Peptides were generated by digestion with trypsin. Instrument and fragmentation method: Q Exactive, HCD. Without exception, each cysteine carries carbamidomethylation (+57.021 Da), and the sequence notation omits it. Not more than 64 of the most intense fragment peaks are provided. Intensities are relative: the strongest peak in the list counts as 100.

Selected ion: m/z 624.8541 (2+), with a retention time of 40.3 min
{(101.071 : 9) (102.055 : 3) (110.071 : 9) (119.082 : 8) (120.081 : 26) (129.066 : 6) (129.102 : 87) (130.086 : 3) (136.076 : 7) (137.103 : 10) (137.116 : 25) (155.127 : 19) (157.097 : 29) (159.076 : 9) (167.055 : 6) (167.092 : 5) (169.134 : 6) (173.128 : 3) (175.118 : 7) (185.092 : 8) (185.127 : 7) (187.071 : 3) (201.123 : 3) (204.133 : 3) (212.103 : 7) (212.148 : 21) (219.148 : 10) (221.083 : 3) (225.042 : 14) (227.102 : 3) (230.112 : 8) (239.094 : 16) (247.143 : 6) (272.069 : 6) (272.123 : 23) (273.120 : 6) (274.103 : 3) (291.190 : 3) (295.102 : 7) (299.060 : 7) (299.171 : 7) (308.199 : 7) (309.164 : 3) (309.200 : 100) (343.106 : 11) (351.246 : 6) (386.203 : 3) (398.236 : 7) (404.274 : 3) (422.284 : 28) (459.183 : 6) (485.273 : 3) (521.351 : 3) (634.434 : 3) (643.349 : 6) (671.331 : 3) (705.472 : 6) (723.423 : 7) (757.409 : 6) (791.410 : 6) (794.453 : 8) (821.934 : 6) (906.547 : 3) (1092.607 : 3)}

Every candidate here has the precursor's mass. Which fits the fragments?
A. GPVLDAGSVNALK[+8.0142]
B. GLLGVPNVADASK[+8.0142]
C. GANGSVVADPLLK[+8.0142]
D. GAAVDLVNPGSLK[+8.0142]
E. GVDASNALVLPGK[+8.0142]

Answer: E
Totals of matched b and y ions: 1 for A, 1 for B, 2 for C, 3 for D and 11 for E.

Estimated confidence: near certain
Fragment annotation: 129.102 a2+, 137.116 y1-H2O+, 155.127 y1+, 157.097 b2+, 159.076 internal AS, 185.127 internal AL, 187.071 internal DA, 212.148 y2+, 272.123 b3+, 273.120 internal ASN, 274.103 internal DAS, 291.190 y3-H2O+, 299.171 internal NAL, 309.200 y3+, 386.203 internal SNAL, 398.236 internal NALV, 404.274 y4-H2O+, 422.284 y4+, 521.351 y5+, 634.434 y6+, 705.472 y7+, 906.547 y9+, 1092.607 y11+